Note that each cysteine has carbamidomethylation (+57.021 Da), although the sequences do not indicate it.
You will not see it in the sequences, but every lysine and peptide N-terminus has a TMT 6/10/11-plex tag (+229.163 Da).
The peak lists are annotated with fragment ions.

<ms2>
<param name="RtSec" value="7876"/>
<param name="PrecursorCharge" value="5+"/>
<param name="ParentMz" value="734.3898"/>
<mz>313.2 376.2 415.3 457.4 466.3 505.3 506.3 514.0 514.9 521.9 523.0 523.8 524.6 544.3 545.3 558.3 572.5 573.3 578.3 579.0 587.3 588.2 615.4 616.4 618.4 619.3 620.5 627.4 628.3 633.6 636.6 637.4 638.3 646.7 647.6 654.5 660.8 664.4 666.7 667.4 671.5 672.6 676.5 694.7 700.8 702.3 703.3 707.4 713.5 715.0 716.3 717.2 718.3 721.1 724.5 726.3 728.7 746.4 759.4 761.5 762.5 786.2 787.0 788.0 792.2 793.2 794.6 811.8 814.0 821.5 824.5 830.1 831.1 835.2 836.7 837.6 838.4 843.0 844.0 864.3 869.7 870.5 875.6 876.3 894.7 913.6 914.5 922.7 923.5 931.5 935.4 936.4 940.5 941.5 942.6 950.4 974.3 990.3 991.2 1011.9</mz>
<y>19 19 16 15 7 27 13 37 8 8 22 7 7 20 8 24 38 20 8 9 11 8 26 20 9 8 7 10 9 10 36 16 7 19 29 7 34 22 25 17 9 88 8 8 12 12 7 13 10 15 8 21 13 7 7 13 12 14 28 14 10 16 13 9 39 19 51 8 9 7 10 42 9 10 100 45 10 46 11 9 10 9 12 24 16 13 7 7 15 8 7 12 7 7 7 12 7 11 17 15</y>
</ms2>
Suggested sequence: no confident match

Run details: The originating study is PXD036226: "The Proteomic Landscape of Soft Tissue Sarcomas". The analysed material came from Homo sapiens. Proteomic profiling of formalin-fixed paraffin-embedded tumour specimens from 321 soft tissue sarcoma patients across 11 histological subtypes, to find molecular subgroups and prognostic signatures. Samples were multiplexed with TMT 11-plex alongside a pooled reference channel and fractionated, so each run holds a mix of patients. The sample: material: formalin-fixed paraffin-embedded tumour tissue; clinical group: soft tissue sarcoma; mixed: 10 sarcoma patient samples plus pooled reference; fraction: high-pH fraction 05. Digestion: trypsin. Instrument: Orbitrap Fusion Lumos, CID. Fragment m/z values are accurate only to about 0.5.